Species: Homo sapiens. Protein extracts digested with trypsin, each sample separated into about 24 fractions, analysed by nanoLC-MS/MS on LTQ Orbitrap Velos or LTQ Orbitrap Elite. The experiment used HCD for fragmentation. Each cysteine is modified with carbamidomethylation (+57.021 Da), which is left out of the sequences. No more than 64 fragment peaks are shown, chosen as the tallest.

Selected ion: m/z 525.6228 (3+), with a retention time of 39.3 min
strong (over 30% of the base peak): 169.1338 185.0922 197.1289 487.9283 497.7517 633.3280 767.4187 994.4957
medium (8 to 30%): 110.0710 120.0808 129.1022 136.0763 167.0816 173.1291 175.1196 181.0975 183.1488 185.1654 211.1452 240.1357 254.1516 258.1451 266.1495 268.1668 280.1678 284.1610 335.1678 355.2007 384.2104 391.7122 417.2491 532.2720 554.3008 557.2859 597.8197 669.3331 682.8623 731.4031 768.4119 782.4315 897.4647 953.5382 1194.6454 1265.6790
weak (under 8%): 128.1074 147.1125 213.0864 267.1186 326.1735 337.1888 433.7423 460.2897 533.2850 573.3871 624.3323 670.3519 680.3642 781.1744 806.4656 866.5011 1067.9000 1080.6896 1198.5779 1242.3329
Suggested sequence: IPVASLPDLHDIER - 0.99
Modifications: none; Chemical formula: C70H115N19O22; Monoisotopic mass: 1573.8464 Da; Mass error: +0.1 ppm; Cleavages seen: 10 of 13; Protein: Thyroglobulin (TG, P01266); Position in protein: 1375-1388; Observed mass: 1573.847 Da; Residues the ladder does not order: A4-S5, P7-D8, I12-E13
Annotation: Imm-H at 110.0710, y1 at 175.1196, a2 at 183.1488, b2 at 211.1452, internal VAS-H2O at 240.1357, internal VAS at 258.1451, internal PVA at 268.1668, internal LPD at 326.1735, y5^2 at 335.1678, internal PVAS at 355.2007, y6^2 at 391.7122, y3 at 417.2491, y13^3 at 487.9283, y8^2 at 497.7517, y4 at 532.2720, y9^2 at 554.3008, y11-H2O^2 at 624.3323, y11^2 at 633.3280, y5 at 669.3331, y12^2 at 682.8623, y8 at 994.4957